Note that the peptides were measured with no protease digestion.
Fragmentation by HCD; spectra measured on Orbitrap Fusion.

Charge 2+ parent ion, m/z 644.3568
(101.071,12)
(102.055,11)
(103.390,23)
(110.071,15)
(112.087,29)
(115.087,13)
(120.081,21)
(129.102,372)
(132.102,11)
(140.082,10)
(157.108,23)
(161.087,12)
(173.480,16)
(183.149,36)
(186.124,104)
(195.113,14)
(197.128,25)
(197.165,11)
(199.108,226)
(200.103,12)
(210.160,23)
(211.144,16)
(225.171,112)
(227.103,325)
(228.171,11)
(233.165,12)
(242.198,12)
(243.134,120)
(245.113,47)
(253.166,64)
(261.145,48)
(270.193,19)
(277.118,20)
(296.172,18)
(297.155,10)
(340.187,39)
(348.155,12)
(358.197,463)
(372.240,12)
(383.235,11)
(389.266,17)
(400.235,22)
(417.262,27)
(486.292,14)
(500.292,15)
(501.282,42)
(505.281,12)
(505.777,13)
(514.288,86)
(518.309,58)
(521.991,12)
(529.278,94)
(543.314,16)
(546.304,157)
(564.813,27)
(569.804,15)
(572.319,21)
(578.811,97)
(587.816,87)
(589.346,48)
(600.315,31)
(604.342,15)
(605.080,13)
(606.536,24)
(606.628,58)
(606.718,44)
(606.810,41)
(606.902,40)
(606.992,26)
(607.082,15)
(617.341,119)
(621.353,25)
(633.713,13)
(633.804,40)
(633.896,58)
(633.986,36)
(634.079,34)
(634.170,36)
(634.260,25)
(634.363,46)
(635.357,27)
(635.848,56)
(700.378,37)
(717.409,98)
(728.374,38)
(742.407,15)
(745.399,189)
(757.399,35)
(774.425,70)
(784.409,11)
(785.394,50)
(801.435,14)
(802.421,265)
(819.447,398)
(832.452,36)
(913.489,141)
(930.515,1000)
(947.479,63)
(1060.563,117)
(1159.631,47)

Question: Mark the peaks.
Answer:
y1 +L	132.102
y2 +E	261.145
y3 +P	358.197
y4 +K	486.292
y5 +G	543.314
y7 +AQ	742.407
b2 +RL	270.193
b3 +F	417.262
b4 +E	546.304
b5 +A	617.341
b6 +Q	745.399
b7 +G	802.421
b8 +K	930.515
b9(2+) +P	514.288
b10(2+) +E	578.811
y2-H2O	243.134
y3-H2O	340.187
b2-NH3	253.166
b3-NH3	400.235
b4-NH3	529.278
b5-NH3	600.315
b6-NH3	728.374
b7-H2O	784.409
b7-NH3	785.394
b8-NH3	913.489
b9-H2O(2+)	505.281
b9-NH3(2+)	505.777
b10-H2O(2+)	569.804
a2	242.198
a3	389.266
a4	518.309
a5	589.346
a6	717.409
a7	774.425
precursor-H2O(2+)	635.357
precursor-NH3(2+)	635.848
int(GK)	186.124
int(PE-CO)	199.108
int(AQ)	200.103
int(PE)	227.103
int(FE)	277.118
int(FEA)	348.155
Imm-Q	101.071
Imm-E	102.055
Imm-R-NH3	112.087
Imm-F	120.081

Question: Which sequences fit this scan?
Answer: {"RLFEAQGKPEL": "very high"}
Likely co-fragmented peptide: KVIDDTNITRL, 2+, precursor 644.37. Ions: b2 228.171, y7 832.452, y8 947.479, y9 1060.563, y10 1159.631